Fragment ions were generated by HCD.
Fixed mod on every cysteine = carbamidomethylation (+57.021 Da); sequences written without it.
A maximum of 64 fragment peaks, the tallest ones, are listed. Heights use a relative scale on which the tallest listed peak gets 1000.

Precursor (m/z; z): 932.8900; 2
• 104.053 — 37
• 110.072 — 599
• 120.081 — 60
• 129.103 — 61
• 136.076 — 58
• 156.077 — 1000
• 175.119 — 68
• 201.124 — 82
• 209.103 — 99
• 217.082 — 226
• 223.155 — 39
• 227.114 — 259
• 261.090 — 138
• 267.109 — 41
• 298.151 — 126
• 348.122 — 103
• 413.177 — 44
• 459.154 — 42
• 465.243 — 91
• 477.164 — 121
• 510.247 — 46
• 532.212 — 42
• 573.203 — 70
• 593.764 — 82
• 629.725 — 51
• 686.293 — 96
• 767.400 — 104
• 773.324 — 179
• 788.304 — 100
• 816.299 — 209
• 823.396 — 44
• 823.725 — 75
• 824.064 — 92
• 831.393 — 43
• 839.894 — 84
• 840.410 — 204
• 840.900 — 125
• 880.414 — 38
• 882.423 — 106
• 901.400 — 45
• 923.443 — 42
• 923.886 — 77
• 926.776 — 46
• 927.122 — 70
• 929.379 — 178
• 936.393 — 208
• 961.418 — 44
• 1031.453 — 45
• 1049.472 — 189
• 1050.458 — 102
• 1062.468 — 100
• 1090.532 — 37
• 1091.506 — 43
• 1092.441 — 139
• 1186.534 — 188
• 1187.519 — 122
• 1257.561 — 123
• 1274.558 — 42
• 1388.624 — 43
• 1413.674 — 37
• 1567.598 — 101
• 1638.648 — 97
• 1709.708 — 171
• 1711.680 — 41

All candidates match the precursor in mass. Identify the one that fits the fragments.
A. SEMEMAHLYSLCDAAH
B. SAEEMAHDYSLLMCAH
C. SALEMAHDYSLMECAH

Answer: A, SEMEMAHLYSLCDAAH. Totals of matched b and y ions: 22 for A, 5 for B and 4 for C.

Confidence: 99%
Interpreted peaks:
- imm M, 104.053
- imm H, 110.072
- imm Y, 136.076
- y1+, 156.077
- int SL, 201.124
- y2-H2O+, 209.103
- b2+, 217.082
- y2+, 227.114
- int EM, 261.090
- y3+, 298.151
- b3+, 348.122
- y4+, 413.177
- b4-H2O+, 459.154
- b4+, 477.164
- y5+, 573.203
- y10++, 593.764
- y6+, 686.293
- y7+, 773.324
- a7+, 788.304
- b7+, 816.299
- precursor-H2O++, 923.886
- b8+, 929.379
- y8+, 936.393
- y9-H2O+, 1031.453
- y9+, 1049.472
- b9+, 1092.441
- y10+, 1186.534
- y11+, 1257.561
- b11-H2O+, 1274.558
- y12+, 1388.624
- b13+, 1567.598
- b14+, 1638.648
- b15+, 1709.708
Likely interfering peptide: DLVHTEGQLQNEEIVAHDGSATYLR (3+), giving y1+ 175.119, b4+ 465.243, y7+ 767.400, b8+ 880.414, y10+ 1090.532